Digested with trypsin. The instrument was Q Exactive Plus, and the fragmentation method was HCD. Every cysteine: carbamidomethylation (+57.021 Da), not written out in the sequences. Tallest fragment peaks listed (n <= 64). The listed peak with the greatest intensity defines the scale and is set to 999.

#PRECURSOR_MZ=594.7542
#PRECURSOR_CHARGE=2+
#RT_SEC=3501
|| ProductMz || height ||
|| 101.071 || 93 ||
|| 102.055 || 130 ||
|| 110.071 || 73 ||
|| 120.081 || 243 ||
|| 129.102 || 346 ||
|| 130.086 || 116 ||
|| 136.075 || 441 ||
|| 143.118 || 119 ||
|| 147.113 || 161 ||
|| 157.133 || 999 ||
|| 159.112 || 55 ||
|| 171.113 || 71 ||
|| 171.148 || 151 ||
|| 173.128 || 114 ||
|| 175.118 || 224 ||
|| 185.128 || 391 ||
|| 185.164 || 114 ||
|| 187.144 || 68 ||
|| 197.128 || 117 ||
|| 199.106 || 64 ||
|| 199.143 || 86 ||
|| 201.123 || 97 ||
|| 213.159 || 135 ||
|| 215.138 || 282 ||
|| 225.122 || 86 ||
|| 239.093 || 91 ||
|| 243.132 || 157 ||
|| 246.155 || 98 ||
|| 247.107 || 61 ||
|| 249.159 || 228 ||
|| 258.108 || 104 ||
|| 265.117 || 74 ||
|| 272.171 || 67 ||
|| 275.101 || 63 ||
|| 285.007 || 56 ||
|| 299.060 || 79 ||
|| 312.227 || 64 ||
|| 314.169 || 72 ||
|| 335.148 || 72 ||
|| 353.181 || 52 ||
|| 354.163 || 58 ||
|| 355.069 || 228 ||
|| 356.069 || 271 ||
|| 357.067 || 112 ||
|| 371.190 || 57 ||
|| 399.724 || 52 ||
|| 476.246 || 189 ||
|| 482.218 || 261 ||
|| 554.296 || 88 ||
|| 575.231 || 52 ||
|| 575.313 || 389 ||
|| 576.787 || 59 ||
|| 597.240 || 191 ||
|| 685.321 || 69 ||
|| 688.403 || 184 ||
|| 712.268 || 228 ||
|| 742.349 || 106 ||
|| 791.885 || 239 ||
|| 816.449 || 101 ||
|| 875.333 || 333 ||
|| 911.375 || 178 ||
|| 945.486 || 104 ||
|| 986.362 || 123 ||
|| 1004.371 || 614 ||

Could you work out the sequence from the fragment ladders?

The precursor at m/z 594.7542 with charge 2+ has a neutral mass of 1187.494 Da.

y-ion ladder, read starting at the C-terminus, from H2O plus a proton (19.018):
y1 175.118: +156.100 = R
y2 335.148: +160.030 = C(+57.02)
y3 482.218: +147.070 = F
y4 597.240: +115.022 = D
y5 712.268: +115.028 = D
y6 875.333: +163.065 = Y
y7 1004.371: +129.038 = E
From the final y ion to the full peptide (MH+): 184.13 = perhaps A + L/I (order unknown)

b ions in order from the N-terminus, measured from a proton (1.007):
b2 185.128: +184.121 = perhaps A + L/I (order unknown)
b3 314.169: +129.041 = E

The steps fix [184.121 Da]EYDDFCR, where a mass stands for residues that they leave open.

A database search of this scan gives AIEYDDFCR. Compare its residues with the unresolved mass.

184.121 Da is AI, whose residues add up to 184.121.
The whole peptide comes to 1187.492 Da, against 1187.494 measured.

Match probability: 99%
Peaks accounted for:
157.133 → a2
1004.371 → y7
136.075 → Imm-Y
185.128 → b2
875.333 → y6
215.138 → int. IE-CO
482.218 → y3
120.081 → Imm-F
712.268 → y5
175.118 → y1
597.240 → y4
243.132 → int. IE
102.055 → Imm-E
986.362 → y7-H2O
225.122 → int. IE-H2O
335.148 → y2
314.169 → b3